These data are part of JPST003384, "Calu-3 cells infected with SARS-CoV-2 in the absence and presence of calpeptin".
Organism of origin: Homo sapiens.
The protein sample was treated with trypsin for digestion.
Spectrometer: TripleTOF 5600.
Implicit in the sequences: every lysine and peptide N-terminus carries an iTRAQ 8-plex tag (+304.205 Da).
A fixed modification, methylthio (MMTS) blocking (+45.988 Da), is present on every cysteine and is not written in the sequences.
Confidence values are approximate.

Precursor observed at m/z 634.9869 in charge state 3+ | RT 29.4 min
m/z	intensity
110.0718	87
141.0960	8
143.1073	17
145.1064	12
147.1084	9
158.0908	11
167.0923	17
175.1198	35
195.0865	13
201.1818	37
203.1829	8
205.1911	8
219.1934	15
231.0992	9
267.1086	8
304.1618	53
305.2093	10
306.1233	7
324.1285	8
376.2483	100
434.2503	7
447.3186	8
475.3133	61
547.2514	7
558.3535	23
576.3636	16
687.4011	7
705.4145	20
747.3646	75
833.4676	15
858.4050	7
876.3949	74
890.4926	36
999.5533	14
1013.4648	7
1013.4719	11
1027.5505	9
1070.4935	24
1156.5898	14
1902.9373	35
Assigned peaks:
110.0718 Imm-H
158.0908 y1-17
167.0923 internal GH-28
175.1198 y1
195.0865 internal GH
231.0992 internal TE
267.1086 internal HE
304.1618 y2
324.1285 internal GHE
376.2483 b1
447.3186 a2
475.3133 b2
547.2514 y4
558.3535 b3-18
576.3636 b3
687.4011 b4-18
705.4145 b4
747.3646 y6
833.4676 b5
858.4050 y7-18
876.3949 y7
890.4926 b6
999.5533 a7
1013.4648 y8
1027.5505 b7
1070.4935 y9
1156.5898 b8
1902.9373 precursor
Match: AVTEQGHELSNEER
Match confidence: 99%
Explained intensity: 84%
Backbone bonds with an ion: 11 of 13
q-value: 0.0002
Protein match: 14-3-3 protein beta/alpha (YWHAB, P31946)
Organism: Homo sapiens
Measured neutral mass: 1901.939 Da